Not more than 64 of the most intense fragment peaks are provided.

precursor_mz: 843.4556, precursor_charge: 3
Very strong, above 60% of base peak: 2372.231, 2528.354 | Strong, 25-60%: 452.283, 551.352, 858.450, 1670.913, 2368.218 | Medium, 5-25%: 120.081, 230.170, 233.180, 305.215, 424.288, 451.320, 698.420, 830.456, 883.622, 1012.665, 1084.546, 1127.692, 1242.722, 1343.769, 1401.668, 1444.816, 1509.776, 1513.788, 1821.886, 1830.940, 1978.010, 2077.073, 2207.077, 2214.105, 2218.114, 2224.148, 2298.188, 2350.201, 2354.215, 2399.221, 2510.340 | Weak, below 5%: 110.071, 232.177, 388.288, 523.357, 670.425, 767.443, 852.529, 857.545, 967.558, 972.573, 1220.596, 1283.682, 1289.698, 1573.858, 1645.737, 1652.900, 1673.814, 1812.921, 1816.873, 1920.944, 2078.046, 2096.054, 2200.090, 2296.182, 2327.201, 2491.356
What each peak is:
y1 +K(+304.21) 451.320
y2 +K(+304.21) 883.622
y3 +E 1012.665
y4 +D 1127.692
y5 +D 1242.722
y6 +T 1343.769
y7 +T 1444.816
y8 +E 1573.858
y9 +P 1670.913
y10 +C(+57.02) 1830.940
y11 +F 1978.010
y12 +V 2077.073
b1 +(+304.21)-F 452.283
b2 +V 551.352
b3 +F 698.420
b4 +C(+57.02) 858.450
b6 +PE 1084.546
b9 +TTD 1401.668
b11 +DE 1645.737
b12 +K(+304.21) 2078.046
y9-H2O 1652.900
y10-H2O 1812.921
a1 424.288
a2 523.357
a3 670.425
a4 830.456
prec 2528.354
imm(F) 120.081
cleaved tag 305.215
Putative peptide: (+304.21)-FVFC(+57.02)PETTDDEK(+304.21)K(+304.21)
Match confidence: near certain
Other possibilities: none in contention
Modified residues: a TMTpro tag on the N-terminus, carbamidomethylation on C4, a TMTpro tag on K12 and a TMTpro tag on K13
Mass error: -0.0 ppm
Protein: RAB guanine nucleotide exchange factor 1 (Rabgef1, A0A8I6ABA8)
Organism: Rattus norvegicus
Precursor neutral mass: 2527.345 Da
Order not fixed by the main ion series: none

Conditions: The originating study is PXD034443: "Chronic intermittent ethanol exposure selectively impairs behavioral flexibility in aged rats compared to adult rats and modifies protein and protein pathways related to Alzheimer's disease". The sample was taken from Rattus norvegicus. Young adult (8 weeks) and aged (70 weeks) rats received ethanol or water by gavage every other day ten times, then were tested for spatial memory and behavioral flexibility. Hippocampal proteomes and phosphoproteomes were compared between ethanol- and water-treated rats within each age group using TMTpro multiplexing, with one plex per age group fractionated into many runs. Digested with trypsin. Acquisition instrument: Q Exactive HF.